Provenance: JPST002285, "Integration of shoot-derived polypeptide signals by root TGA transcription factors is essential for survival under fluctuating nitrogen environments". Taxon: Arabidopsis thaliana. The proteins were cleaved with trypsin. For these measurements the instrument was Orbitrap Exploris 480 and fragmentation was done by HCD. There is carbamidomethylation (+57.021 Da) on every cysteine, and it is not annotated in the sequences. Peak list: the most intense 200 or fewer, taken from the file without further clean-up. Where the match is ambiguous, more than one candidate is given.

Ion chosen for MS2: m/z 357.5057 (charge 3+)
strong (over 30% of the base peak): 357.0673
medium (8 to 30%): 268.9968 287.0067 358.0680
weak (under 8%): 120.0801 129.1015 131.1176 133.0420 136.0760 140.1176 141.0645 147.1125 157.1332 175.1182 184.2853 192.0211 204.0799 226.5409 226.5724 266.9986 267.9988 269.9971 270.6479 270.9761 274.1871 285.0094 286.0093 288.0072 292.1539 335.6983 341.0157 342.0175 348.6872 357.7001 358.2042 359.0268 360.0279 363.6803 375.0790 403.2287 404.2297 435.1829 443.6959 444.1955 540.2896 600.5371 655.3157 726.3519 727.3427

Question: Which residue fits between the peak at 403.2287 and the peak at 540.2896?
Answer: Observed difference: 137.0609. Matching residue: histidine (H). Residue mass: 137.0589.

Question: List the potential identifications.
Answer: ALCADHEVR, 99%

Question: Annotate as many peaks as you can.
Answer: 133.0420 immonium C(cam), 157.1332 a2, 175.1182 y1, 270.6479 y4²⁺, 274.1871 y2, 363.6803 y6²⁺, 403.2287 y3, 435.1829 y7-NH3²⁺, 443.6959 y7²⁺, 444.1955 y7²⁺ isotope, 540.2896 y4, 655.3157 y5, 726.3519 y6

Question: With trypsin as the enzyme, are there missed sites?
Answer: It has none.